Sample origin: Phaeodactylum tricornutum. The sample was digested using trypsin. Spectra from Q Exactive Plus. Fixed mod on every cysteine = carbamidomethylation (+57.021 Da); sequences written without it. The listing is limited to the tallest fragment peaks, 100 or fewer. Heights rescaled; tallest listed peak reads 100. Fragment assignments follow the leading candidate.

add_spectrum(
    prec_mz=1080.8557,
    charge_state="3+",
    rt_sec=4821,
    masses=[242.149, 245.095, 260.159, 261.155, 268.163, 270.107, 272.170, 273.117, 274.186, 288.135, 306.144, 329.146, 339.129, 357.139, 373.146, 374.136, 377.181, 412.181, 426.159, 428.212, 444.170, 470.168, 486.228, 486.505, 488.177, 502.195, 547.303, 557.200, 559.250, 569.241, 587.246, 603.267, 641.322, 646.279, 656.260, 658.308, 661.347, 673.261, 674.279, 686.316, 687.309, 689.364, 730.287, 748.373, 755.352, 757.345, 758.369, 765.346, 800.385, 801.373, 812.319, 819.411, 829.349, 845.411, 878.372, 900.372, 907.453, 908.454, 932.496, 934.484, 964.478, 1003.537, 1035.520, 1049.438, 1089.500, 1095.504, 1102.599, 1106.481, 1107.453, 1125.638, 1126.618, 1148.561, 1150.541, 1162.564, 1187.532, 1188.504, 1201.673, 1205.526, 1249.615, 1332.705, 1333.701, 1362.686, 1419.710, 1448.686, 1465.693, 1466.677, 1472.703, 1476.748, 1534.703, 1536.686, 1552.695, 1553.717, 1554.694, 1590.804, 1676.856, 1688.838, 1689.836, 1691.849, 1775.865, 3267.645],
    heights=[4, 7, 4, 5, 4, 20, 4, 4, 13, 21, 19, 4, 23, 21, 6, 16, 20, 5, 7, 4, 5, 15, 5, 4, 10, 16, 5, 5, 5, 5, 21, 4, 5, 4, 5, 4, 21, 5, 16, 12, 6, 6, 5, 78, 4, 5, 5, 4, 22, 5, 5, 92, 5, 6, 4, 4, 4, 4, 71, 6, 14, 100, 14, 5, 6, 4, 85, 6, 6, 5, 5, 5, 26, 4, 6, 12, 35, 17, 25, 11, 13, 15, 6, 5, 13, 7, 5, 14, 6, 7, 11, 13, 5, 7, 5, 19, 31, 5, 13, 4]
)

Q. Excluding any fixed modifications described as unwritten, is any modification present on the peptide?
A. Yes, it carries oxidation on M6.

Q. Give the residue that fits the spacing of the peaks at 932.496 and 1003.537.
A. That is a gap of 71.041, so it matches alanine (A) (residue mass 71.037).

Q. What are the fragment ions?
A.
245.095 → internal-PM(+15.99)
270.107 → internal-PDG
273.117 → internal-ASN
274.186 → y2
288.135 → b3-H2O
306.144 → b3
357.139 → internal-SPDG
374.136 → internal-PM(+15.99)E
377.181 → b4
488.177 → internal-PDGSM
502.195 → internal-PM(+15.99)EQ
547.303 → y4
587.246 → internal-PDGSMV
603.267 → b6-H2O
661.347 → y5
673.261 → internal-PM(+15.99)EQGN
686.316 → b7-CH4SO
748.373 → y6
819.411 → y7
878.372 → b8
932.496 → y8
1003.537 → y9
1049.438 → b10
1102.599 → y10
1187.532 → b12-H2O
1188.504 → b12-NH3
1201.673 → y11
1205.526 → b12
1332.705 → y12
1333.701 → y12 M+1
1465.693 → b14
1476.748 → y14
1534.703 → b15-H2O
1552.695 → b15
1688.838 → y16
1689.836 → y16 M+1
1775.865 → y17

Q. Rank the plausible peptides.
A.
- ASFAPM(+15.99)EQGNGVFLSPDGSMVVAIASNCLVR, high, 99%

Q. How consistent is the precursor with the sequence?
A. Compared with the calculated m/z (1080.8544), the error amounts to +1.2 ppm.

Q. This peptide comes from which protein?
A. Uncharacterized protein (PTTT1_LOCUS47376, A0A8J9XBX1), residues 31 to 61.